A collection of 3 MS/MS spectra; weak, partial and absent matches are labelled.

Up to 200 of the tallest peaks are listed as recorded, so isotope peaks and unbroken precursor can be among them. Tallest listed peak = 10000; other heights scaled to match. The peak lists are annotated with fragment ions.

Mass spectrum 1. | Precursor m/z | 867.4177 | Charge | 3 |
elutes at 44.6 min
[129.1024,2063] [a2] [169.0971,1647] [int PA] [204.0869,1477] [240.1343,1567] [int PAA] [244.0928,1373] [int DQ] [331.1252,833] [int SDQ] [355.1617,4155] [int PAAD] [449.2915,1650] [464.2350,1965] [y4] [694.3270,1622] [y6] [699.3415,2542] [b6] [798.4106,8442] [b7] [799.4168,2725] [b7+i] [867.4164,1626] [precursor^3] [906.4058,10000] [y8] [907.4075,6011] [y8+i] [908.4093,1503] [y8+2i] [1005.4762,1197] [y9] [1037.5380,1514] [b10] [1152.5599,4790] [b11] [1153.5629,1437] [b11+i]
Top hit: GVQREEVPAADLSDQVPDTESETK
ID confidence: strong, 90%
Mods: none; Elemental formula: C107H174N30O45; Mass error: +2.4 ppm; Bond coverage: 8 of 23; Precursor neutral mass: 2599.231 Da; Order not fixed by the main ion series: G1-E6, P8-A10, L12-Q15, P17-D18, T19-E20, S21-K24

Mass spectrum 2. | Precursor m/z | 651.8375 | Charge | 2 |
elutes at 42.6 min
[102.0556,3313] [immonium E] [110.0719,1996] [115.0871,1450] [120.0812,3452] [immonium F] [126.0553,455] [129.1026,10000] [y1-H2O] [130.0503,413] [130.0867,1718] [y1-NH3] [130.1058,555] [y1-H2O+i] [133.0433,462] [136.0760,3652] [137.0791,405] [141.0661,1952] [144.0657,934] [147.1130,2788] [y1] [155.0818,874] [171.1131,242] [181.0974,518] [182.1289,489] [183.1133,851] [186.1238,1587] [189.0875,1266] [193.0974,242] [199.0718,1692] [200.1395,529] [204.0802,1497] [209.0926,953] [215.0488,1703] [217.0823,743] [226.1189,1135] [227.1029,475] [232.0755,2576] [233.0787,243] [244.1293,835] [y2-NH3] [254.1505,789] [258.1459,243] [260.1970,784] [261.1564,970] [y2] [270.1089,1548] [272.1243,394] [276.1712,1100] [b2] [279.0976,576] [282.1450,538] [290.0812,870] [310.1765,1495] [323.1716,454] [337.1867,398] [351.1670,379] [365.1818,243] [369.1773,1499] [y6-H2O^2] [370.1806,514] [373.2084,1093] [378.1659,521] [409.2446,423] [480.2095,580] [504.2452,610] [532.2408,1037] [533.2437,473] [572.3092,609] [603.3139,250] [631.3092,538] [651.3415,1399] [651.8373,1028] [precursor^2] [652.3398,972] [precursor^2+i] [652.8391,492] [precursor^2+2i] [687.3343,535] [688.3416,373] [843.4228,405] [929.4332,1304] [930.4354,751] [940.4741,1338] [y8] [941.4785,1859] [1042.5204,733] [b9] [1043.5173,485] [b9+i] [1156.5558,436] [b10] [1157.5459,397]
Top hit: KFSGKTLEENK with a sodium ion in place of a proton (+21.982 Da); the site is not settled
ID confidence: weak, 40%
Close rivals: DTEGLRQELNK (very weak, 30%)
Another sequence also explains some of the peaks.
Precursor neutral mass: 1301.660 Da

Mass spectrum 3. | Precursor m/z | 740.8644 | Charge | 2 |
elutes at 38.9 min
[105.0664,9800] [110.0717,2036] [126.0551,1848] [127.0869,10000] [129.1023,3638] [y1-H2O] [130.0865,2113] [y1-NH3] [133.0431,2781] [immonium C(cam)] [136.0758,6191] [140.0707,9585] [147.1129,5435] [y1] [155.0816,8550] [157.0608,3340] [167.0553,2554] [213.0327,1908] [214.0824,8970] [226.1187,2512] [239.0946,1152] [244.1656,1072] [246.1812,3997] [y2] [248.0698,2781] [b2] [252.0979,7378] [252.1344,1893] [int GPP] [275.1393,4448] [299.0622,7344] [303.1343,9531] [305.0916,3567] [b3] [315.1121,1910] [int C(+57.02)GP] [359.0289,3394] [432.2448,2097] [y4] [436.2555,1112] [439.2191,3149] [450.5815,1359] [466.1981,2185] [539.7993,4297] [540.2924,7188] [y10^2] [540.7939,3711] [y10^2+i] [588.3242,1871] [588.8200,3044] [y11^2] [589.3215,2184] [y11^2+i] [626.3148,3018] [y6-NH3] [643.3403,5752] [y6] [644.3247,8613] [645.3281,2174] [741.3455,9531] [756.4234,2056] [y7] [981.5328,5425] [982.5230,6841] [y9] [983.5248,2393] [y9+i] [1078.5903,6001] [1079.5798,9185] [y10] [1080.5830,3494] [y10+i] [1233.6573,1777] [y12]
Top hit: SC(+57.02)GPPPQ(+0.98)LPNGEVK
ID confidence: weak, 55%
Close rivals: SC(+57.02)GPPPQLPNGEVK at M+1 (very weak, 25%); SC(+57.02)GPPPQLPN(+0.98)GEVK (very weak, 10%)
Protein match: Complement factor H (CFH, F7E3H8); Precursor neutral mass: 1479.714 Da

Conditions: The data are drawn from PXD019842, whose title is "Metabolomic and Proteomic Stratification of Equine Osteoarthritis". Species: Equus caballus. Enzyme: trypsin. For these measurements the instrument was Q Exactive.